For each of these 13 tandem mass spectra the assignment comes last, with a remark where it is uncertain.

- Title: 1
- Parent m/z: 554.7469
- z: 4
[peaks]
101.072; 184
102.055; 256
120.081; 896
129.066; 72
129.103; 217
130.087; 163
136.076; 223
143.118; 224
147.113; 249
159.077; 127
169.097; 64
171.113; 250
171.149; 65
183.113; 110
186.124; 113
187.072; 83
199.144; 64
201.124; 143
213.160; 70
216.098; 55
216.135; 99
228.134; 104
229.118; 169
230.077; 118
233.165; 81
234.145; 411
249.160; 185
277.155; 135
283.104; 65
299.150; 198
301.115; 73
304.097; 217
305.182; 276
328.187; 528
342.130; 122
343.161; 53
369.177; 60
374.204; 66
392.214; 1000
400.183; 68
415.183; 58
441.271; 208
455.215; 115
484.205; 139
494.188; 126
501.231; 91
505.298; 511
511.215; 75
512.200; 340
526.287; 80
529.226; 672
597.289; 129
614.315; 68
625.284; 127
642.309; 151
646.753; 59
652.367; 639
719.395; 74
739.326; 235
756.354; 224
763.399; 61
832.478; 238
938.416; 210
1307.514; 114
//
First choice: LGEDNINVVEGNEQFISASK and an iron(III) ion in place of three protons (+52.911 Da), position not fixed by the fragments (90%)
Marked peaks: 101.072 imm. Q, 102.055 imm. E, 120.081 imm. F, 129.103 y1-H2O, 130.087 y1-NH3, 143.118 a2, 147.113 y1, 159.077 int SA, 171.113 b2, 171.149 int VV-CO, 183.113 int IS-H2O, 187.072 int GE, 199.144 int VV, 201.124 int IS, 216.135 y2-H2O, 228.134 int NI, 230.077 int DN, 234.145 y2, 283.104 int GNE-H2O, 301.115 int GNE, 305.182 y3, 343.161 int DNI, 374.204 y4-H2O, 392.214 y4, 415.183 b4, 501.231 a5, 505.298 y5, 511.215 b5-H2O, 512.200 b5-NH3, 529.226 b5, 614.315 a6, 625.284 b6-NH3, 642.309 b6, 652.367 y6, 739.326 b7-NH3, 756.354 b7, 763.399 y7-NH3, 1307.514 b12

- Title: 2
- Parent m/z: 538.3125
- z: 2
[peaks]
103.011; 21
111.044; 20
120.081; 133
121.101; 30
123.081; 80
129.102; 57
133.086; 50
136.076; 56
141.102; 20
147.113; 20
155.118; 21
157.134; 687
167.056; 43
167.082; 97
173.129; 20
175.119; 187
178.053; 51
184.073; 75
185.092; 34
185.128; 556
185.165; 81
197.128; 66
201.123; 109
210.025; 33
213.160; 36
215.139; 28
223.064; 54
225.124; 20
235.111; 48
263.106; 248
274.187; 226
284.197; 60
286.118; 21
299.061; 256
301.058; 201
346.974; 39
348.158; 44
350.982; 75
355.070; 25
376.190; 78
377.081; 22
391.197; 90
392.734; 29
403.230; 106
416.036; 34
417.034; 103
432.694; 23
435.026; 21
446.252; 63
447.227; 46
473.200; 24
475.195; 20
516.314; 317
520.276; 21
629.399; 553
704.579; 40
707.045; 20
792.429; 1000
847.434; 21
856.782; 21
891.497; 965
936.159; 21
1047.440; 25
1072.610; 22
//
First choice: ALVM[Dioxidation]LLEVR (90%)
Calculated mass: 1074.6107 Da
Precursor mass error: -0.3 ppm
Bonds covered: 7 of 8
Residues whose order the peaks leave open: A1-L2
Marked peaks: 157.134 a2, 175.119 y1, 185.128 b2, 185.165 int LV-CO, 213.160 int LV, 235.111 int VM[Dioxidation]-CO, 263.106 int VM[Dioxidation], 274.187 y2, 284.197 b3, 376.190 int LVM[Dioxidation], 403.230 y3, 446.252 y7 2+, 447.227 b4, 516.314 y4, 629.399 y5, 792.429 y6, 891.497 y7

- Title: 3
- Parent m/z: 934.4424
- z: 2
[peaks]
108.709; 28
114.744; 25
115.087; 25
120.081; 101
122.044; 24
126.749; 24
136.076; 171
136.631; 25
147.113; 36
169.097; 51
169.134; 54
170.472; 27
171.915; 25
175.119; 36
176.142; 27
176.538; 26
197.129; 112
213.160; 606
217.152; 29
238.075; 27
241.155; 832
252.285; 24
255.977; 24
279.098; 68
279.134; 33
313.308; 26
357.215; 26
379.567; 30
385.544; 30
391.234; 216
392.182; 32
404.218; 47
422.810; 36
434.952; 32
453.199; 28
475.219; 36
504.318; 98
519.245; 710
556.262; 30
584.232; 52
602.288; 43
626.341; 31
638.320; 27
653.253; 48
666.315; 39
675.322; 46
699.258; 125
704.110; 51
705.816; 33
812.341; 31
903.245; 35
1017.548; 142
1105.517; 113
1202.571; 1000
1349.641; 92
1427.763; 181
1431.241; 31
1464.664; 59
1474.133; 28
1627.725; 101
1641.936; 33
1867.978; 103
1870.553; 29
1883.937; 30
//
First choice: [Delta:H(2)C(2)]-TLYDFPGNDAEDLPFK (85%)
Calculated mass: 1866.8676 Da
Precursor mass error: +1.4 ppm
Bonds covered: 8 of 15
Residues whose order the peaks leave open: T1-L2, G7-D12, P14-F15
Marked peaks: 120.081 imm. F, 136.076 imm. Y, 147.113 y1, 213.160 a2, 241.155 b2, 279.098 int YD, 391.234 y3, 392.182 int LYD, 404.218 b3, 504.318 y4, 519.245 b4, 584.232 int PGNDAE, 638.320 a5, 666.315 b5, 675.322 y12 2+, 1105.517 y10, 1202.571 y11, 1349.641 y12, 1464.664 y13, 1627.725 y14

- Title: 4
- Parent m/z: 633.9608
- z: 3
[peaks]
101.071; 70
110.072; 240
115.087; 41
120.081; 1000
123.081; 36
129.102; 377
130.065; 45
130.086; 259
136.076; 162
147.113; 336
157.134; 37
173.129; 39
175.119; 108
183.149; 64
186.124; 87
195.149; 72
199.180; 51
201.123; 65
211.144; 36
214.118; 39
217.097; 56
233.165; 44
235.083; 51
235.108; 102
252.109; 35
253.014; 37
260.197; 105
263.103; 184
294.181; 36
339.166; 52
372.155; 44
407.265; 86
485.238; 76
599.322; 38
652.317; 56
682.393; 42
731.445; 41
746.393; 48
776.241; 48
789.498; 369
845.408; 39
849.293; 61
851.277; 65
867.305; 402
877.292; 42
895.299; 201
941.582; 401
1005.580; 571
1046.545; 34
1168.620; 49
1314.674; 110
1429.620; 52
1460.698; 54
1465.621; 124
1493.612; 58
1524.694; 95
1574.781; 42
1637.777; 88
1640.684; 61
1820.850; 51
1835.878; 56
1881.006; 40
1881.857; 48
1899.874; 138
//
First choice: no peptide assigned

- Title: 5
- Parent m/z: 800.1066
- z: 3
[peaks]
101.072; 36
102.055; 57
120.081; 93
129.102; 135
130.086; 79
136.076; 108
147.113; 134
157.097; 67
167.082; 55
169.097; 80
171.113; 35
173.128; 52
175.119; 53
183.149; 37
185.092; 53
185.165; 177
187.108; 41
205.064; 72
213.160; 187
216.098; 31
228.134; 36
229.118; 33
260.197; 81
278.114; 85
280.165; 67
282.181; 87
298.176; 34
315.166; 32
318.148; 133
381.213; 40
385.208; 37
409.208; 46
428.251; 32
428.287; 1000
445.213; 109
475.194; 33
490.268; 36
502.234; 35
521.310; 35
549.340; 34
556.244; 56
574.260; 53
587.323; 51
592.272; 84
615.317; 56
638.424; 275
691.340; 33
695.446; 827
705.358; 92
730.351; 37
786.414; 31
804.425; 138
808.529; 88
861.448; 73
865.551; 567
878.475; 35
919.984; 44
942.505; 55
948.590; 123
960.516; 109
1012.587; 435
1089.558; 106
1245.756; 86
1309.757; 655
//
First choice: IVSW[Trp->Kynurenin]SQVGVEPSIM[Oxidation]GIGPIPAIK (90%)
Calculated mass: 2397.2978 Da
Precursor mass error: +0.1 ppm
Bonds covered: 15 of 22
Residues whose order the peaks leave open: I1-V2, S3-W4, S5-Q6, P11-I13, P18-I19, P20-A21
Marked peaks: 101.072 imm. Q, 102.055 imm. E, 129.102 y1-H2O, 130.086 y1-NH3, 147.113 y1, 157.097 int VG, 167.082 int PS-H2O, 169.097 int PA, 171.113 int GI, 185.092 int PS, 185.165 a2, 187.108 int VS, 205.064 int M[Oxidation]G, 213.160 b2, 216.098 int SQ, 228.134 int QV, 229.118 int VE, 260.197 y2, 278.114 int SW[Trp->Kynurenin], 280.165 int PSI-H2O, 282.181 b3-H2O, 298.176 int PSI, 315.166 int SQV, 318.148 int IM[Oxidation]G, 385.208 int VGVE, 428.287 y4, 445.213 int PSIM[Oxidation], 490.268 b4, 502.234 int PSIM[Oxidation]G, 615.317 int PSIM[Oxidation]GI, 638.424 y6, 695.446 y7, 705.358 b6, 786.414 b7-H2O, 804.425 b7, 808.529 y8, 861.448 b8, 865.551 y9, 942.505 b9-H2O, 948.590 y10-CH4SO, 960.516 b9, 1012.587 y10, 1089.558 b10, 1245.756 y13-CH4SO, 1309.757 y13

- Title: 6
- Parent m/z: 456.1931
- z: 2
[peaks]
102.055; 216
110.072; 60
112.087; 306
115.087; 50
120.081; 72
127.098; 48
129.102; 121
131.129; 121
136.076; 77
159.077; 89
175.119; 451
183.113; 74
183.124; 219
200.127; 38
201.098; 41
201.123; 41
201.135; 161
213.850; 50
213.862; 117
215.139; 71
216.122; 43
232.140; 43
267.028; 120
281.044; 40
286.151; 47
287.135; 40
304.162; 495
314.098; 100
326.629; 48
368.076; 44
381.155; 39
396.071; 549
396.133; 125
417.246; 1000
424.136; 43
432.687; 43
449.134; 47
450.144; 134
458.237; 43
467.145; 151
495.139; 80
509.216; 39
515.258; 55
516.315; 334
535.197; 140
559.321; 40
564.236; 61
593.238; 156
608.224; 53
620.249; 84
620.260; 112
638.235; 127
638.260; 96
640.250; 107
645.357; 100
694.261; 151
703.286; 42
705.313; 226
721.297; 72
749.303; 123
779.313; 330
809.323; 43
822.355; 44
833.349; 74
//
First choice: DC[Trioxidation]EVIER (90%)
Calculated mass: 910.3702 Da
Precursor mass error: +1.6 ppm
Bonds covered: 5 of 6
Residues whose order the peaks leave open: D1-C2
Marked peaks: 102.055 imm. E, 112.087 imm. R-NH3, 175.119 y1, 267.028 b2, 281.044 int C[Trioxidation]E, 286.151 y2-H2O, 287.135 y2-NH3, 304.162 y2, 368.076 a3, 396.071 b3, 417.246 y3, 467.145 a4, 495.139 b4, 516.315 y4, 608.224 b5, 645.357 y5

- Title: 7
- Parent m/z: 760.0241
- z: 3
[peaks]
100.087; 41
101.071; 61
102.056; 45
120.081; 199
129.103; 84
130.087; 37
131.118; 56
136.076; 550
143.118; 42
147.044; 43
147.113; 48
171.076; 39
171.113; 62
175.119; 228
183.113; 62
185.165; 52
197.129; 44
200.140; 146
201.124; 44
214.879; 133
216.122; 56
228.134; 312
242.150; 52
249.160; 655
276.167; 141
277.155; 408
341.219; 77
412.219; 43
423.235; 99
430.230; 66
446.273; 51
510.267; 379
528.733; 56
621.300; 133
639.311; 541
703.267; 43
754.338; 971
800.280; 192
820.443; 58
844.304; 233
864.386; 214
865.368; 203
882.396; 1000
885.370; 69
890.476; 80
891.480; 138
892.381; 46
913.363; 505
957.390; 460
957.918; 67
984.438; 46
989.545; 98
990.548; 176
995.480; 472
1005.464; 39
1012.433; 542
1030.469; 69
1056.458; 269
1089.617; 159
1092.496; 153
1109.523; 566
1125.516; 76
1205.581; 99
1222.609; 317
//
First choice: IYLTADNLVLNLQDESFTR, carrying an iron(III) ion in place of three protons (+52.911 Da) at an undetermined site (90%)
Marked peaks: 101.071 imm. Q, 102.056 imm. E, 120.081 imm. F, 136.076 imm. Y, 175.119 y1, 200.140 int NL-CO, 228.134 int NL, 242.150 int LQ, 249.160 a2, 276.167 y2, 277.155 b2, 341.219 int LNL, 423.235 y3, 510.267 y4, 621.300 y5-H2O, 639.311 y5, 754.338 y6, 844.304 b7, 864.386 y7-H2O, 865.368 y7-NH3, 882.396 y7, 957.390 b8, 995.480 y8, 1056.458 b9, 1092.496 y9-NH3, 1109.523 y9, 1205.581 y10-NH3, 1222.609 y10

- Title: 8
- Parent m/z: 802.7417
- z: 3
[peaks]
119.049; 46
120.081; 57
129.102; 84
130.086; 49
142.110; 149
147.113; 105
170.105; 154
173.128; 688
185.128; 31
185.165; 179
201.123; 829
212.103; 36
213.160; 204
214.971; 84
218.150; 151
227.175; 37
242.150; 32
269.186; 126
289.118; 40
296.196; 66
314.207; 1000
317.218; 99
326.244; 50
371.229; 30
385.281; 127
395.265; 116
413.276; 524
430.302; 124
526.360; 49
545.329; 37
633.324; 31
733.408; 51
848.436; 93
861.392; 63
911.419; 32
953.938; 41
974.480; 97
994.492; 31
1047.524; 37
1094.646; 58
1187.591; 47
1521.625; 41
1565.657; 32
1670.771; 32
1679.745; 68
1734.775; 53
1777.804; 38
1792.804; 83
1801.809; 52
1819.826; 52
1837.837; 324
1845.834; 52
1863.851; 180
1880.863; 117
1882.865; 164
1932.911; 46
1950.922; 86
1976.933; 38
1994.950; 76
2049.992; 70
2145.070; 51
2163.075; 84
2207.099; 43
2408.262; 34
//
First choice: unknown

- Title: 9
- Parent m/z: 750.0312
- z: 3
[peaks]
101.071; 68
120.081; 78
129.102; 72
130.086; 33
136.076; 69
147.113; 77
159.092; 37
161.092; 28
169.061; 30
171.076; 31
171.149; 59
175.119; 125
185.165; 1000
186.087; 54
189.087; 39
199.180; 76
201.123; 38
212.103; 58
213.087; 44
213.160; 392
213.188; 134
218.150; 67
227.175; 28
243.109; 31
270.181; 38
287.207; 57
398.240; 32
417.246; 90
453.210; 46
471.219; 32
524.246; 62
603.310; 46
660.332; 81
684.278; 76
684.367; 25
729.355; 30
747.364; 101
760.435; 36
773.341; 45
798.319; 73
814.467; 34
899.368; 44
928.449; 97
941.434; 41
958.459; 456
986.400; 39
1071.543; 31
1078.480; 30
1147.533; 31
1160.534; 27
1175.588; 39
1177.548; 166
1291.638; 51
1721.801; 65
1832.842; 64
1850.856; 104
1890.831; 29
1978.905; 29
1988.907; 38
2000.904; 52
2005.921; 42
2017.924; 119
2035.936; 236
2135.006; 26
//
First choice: LVGQGASAVLLDLPNSGGEAQAK, carrying an iron(III) ion in place of three protons (+52.911 Da) at an undetermined site (90%)
Marked peaks: 101.071 imm. Q, 129.102 y1-H2O, 130.086 y1-NH3, 147.113 y1, 185.165 a2, 186.087 int GQ, 199.180 int LL-CO, 201.123 y2-NH3, 212.103 int PN, 213.160 b2, 218.150 y2, 227.175 int LL, 243.109 int GQG, 270.181 b3, 398.240 b4, 417.246 y4, 471.219 y10-NH3 2+, 603.310 y6, 660.332 y7, 684.367 b8, 729.355 y8-H2O, 747.364 y8, 941.434 y10-NH3, 958.459 y10, 1071.543 y11, 1177.548 b12, 1832.842 y19-H2O, 1850.856 y19, 1978.905 y20, 2017.924 y21-H2O, 2035.936 y21, 2135.006 y22

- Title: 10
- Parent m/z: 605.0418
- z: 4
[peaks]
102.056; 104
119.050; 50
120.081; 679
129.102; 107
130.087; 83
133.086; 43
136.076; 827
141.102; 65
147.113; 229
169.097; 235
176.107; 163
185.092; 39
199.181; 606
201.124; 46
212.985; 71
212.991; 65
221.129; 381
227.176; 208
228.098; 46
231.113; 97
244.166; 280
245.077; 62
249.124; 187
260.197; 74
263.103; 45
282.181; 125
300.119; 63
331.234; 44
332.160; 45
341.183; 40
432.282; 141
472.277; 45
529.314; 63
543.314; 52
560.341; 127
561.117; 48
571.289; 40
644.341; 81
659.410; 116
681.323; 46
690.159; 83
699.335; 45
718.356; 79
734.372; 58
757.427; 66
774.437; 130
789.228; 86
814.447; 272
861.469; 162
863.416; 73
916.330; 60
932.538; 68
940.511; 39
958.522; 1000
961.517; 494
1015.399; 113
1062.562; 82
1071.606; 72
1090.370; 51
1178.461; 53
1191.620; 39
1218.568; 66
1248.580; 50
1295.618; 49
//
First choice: LLSSAFDEVYPALPSDVQTAIK with an iron(III) ion in place of three protons (+52.911 Da) (unlocalised) (90%)
Marked peaks: 120.081 imm. F, 129.102 y1-H2O, 130.087 y1-NH3, 136.076 imm. Y, 141.102 int PA-CO, 147.113 y1, 169.097 int PA, 185.092 int PS, 199.181 a2, 201.124 int LS, 227.176 b2, 260.197 y2, 263.103 int FD, 282.181 int PAL, 300.119 int PSD, 331.234 y3, 332.160 int YPA, 432.282 y4, 472.277 b5, 543.314 y5-NH3, 560.341 y5, 659.410 y6, 734.372 b7, 774.437 y7, 861.469 y8, 916.330 b8, 940.511 y9-H2O, 958.522 y9, 1015.399 b9, 1071.606 y10, 1178.461 b10

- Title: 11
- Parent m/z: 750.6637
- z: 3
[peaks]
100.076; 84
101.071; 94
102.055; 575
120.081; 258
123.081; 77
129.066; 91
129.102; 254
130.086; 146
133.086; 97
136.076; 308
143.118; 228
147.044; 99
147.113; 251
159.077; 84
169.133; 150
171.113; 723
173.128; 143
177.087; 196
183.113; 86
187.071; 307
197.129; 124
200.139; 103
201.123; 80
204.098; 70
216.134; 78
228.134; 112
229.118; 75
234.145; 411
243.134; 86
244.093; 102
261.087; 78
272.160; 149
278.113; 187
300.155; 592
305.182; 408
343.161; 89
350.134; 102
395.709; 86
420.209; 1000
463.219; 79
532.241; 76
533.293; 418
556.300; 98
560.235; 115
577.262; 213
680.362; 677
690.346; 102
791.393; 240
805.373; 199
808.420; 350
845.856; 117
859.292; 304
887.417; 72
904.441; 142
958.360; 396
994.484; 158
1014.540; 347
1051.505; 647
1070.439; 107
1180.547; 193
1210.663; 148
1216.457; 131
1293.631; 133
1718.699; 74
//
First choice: LGEYNIDVLEGGEQFIDASK with an iron(III) ion in place of three protons (+52.911 Da); the site is not settled (90%)
Marked peaks: 101.071 imm. Q, 102.055 imm. E, 120.081 imm. F, 129.102 y1-H2O, 130.086 y1-NH3, 136.076 imm. Y, 143.118 a2, 147.113 y1, 159.077 int AS, 171.113 b2, 187.071 int GE, 200.139 int NI-CO, 201.123 int ID-CO, 216.134 y2-H2O, 228.134 int NI, 229.118 int ID, 234.145 y2, 243.134 int LE, 244.093 int EGG, 272.160 a3, 278.113 int YN, 300.155 b3, 305.182 y3, 350.134 int GEY, 395.709 y7-H2O 2+, 420.209 y4, 463.219 b4, 533.293 y5, 560.235 b5-NH3, 577.262 b5, 680.362 y6, 690.346 b6, 791.393 y7-NH3, 808.420 y7, 994.484 y9, 1051.505 y10, 1070.439 b9, 1180.547 y11, 1293.631 y12

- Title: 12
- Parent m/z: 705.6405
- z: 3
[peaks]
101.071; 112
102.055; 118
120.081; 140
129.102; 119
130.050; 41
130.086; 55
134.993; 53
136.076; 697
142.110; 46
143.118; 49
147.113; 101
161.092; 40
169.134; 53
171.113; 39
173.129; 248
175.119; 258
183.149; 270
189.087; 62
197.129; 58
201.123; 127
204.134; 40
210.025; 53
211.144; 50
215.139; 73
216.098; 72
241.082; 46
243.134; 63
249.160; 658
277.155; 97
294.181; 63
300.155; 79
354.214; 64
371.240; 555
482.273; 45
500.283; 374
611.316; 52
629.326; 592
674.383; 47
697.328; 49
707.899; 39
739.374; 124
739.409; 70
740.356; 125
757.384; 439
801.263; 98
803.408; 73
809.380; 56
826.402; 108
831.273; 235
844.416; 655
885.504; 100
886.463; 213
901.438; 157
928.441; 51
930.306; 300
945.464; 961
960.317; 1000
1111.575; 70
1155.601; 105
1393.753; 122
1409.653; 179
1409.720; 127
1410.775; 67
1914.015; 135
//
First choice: YIDSADLEPITSQEEPVR with an iron(III) ion in place of three protons (+52.911 Da) (unlocalised) (90%)
Marked peaks: 101.071 imm. Q, 102.055 imm. E, 136.076 imm. Y, 161.092 int TS-CO, 169.134 int PV-CO, 175.119 y1, 183.149 int PI-CO, 189.087 int TS, 197.129 int PV, 211.144 int PI, 215.139 int IT, 216.098 int SQ, 243.134 int LE, 249.160 a2, 277.155 b2, 300.155 int ADL, 354.214 y3-NH3, 371.240 y3, 482.273 y4-H2O, 500.283 y4, 611.316 y5-H2O, 629.326 y5, 739.374 y6-H2O, 740.356 y6-NH3, 757.384 y6, 826.402 y7-H2O, 831.273 b7, 844.416 y7, 928.441 y8-NH3, 945.464 y8, 960.317 b8, 1155.601 y10

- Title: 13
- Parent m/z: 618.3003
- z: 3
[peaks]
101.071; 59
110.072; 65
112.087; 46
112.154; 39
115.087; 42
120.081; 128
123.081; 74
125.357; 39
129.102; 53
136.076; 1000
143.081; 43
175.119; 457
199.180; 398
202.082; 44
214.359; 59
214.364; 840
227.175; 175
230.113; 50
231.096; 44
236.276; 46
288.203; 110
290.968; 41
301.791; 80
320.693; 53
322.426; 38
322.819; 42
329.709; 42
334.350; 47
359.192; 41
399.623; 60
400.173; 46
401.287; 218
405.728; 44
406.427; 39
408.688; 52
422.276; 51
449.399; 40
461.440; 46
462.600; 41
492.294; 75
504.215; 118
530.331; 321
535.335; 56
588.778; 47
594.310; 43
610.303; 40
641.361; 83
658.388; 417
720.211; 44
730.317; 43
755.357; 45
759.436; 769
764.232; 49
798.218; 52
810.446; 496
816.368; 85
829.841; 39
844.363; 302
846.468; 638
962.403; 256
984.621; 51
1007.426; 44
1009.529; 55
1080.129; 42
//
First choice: IIQHC[Trioxidation]SNYSTQELLR (85%)
Calculated mass: 1851.8785 Da
Precursor mass error: +0.3 ppm
Bonds covered: 11 of 14
Residues whose order the peaks leave open: Q3-H4, C5-S6
Marked peaks: 101.071 imm. Q, 110.072 imm. H, 112.087 imm. R-NH3, 136.076 imm. Y, 175.119 y1, 199.180 a2, 202.082 int SN, 227.175 b2, 230.113 int TQ, 288.203 y2, 320.693 y5-H2O 2+, 401.287 y3, 492.294 b4, 504.215 b8 2+, 530.331 y4, 641.361 y5-NH3, 658.388 y5, 730.317 b6, 759.436 y6, 816.368 a7, 844.363 b7, 846.468 y7, 1007.426 b8, 1009.529 y8

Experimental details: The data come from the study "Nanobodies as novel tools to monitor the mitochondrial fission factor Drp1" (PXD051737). Source organism: Homo sapiens. Digested with trypsin. Instrument: Q Exactive HF. Peaks come from MaxQuant's processed lists, in which most multiply charged fragments are given as 1+.